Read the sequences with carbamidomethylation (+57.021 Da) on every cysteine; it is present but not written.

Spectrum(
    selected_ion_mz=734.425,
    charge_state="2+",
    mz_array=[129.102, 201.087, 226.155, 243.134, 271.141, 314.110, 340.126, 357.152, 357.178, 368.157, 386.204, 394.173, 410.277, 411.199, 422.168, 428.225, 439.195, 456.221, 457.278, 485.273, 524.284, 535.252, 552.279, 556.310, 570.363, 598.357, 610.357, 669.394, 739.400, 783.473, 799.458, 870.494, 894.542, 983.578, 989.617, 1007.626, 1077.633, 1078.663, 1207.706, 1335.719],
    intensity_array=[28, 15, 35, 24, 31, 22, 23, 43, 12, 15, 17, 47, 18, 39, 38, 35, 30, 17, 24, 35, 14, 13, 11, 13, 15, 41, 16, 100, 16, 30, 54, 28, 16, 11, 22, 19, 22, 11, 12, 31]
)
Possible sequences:
  KGAEVIAPKLAEEL | firm, 99%
Modifications: none
Theoretical neutral mass: 1466.8344 Da
Explained intensity: 44%
Bonds covered: 8 of 13
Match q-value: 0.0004
Protein match: Glutamate dehydrogenase (gdh-1, Q23621)
Protein positions: 53-66
Fragment assignments:
y7: 799.458
y8: 870.494
y9: 983.578
b4: 386.204
b5: 485.273
b6: 598.357
b7: 669.394
b9: 894.542
b10: 1007.626
b11: 1078.663
b12: 1207.706
y2-18: 243.134
b10-18: 989.617
a5: 457.278
a6: 570.363
internal GAEV: 357.178
internal IAPK: 410.277

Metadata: The sample derives from Caenorhabditis elegans. The sample: strain: syp-4::ha(ie29); gfp::cosa-1(meIs8); genotype: HA-tagged SYP-4, GFP-tagged COSA-1; material: meiotic nuclei from germline; time: young adult (48 hours after L1); medium: peptone-enriched nematode growth medium with E. coli OP50; treatment: bait: anti-HA antibody (SYP-4::HA); extract: anti-HA immunoprecipitation, in-gel digestion. Digestion enzyme: chymotrypsin.